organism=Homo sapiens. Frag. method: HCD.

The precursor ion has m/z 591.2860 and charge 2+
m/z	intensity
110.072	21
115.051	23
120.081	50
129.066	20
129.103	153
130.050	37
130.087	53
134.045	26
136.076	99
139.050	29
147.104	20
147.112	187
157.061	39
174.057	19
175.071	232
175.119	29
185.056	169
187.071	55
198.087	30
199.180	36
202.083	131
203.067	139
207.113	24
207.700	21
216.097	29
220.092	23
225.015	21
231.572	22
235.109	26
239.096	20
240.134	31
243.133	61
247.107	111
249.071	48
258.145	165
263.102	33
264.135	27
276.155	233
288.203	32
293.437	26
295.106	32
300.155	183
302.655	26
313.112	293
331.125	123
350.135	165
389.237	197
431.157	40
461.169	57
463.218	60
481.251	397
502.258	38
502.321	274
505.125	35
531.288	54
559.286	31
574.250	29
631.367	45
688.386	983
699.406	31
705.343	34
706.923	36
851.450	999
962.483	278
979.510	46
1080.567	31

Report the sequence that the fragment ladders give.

Converting the precursor at m/z 591.2860 (2+) to neutral mass gives 1180.557 Da.

y-ion ladder, read starting at the C-terminus, from H2O plus a proton (19.018):
y1 147.112: +128.094 = K
y2 276.155: +129.043 = E
y3 389.237: +113.082 = L/I
y4 502.321: +113.084 = L/I
y5 631.367: +129.046 = E
y6 688.386: +57.019 = G
y7 851.450: +163.064 = Y
y8 979.510: +128.060 = Q
What remains between the final y ion and the whole peptide (MH+)? 202.05 = a gap consistent with D + S

Series: b; read from: N-terminus; start: a proton (1.007):
b2 203.067: +202.060 = a gap consistent with A + M, or D + S
b3 331.125: +128.058 = Q

The steps fix (202.060 Da)QYGELLEK, where a mass stands for residues that they leave open. Any L could be I.

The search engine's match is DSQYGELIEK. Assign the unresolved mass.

202.060 = DS (calculated 202.059)
Whole peptide: calculated 1180.561 Da, measured 1180.557.

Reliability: 0.99
Peak assignments:
  147.11 y1
  276.16 y2
  389.24 y3
  502.32 y4
  631.37 y5
  688.39 y6
  851.45 y7
  979.51 y8
  203.07 b2
  331.13 b3
  129.10 y1-H2O
  130.09 y1-NH3
  258.15 y2-H2O
  962.48 y8-NH3
  481.25 y8-H2O²⁺
  185.06 b2-H2O
  313.11 b3-H2O
  175.07 a2
  187.07 internal GE
  198.09 internal SQ-H2O
  216.10 internal SQ
  243.13 internal EL
  300.16 internal GEL
  350.14 internal YGE
  463.22 internal YGEL
  136.08 immonium Y